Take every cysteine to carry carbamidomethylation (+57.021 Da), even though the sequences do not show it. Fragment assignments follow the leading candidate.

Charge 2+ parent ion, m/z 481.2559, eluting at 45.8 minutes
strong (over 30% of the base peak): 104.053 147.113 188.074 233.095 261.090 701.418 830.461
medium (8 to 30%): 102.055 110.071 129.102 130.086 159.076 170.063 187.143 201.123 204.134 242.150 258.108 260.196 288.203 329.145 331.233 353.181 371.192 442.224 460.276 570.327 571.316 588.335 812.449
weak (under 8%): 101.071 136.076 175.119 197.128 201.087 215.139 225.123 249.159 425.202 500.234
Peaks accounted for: 147.113 [y1 +K]; 260.196 [y2 +I]; 331.233 [y3 +A]; 460.276 [y4 +E]; 588.335 [y5 +Q]; 701.418 [y6 +I]; 830.461 [y7 +E]; 261.090 [b2 +ME]; 129.102 [y1-H2O]; 130.086 [y1-NH3]; 570.327 [y5-H2O]; 812.449 [y7-H2O]; 233.095 [a2]; 201.087 [internal EA]; 242.150 [internal IQ]; 258.108 [internal QE]; 329.145 [internal QEA]; 353.181 [internal EIQ-H2O]; 371.192 [internal EIQ]; 500.234 [internal EIQE]; 101.071 [Q immonium]; 102.055 [E immonium]; 104.053 [M immonium]
Interpretation: MEIQEAIK 99%
Modifications: none | Theoretical neutral mass: 960.4950 Da | Precursor mass error: +2.3 ppm | Matched intensity: 72% | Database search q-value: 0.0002 | Precursor neutral mass: 960.497 Da | Residues whose order the peaks leave open: none

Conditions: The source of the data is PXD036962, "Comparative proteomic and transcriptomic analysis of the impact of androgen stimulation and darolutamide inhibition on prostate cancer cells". The sample comes from Homo sapiens. The sample: strain: VCaP; material: prostate cancer cell line. Enzyme used for proteolysis: trypsin. Instrument: Q Exactive Plus, HCD.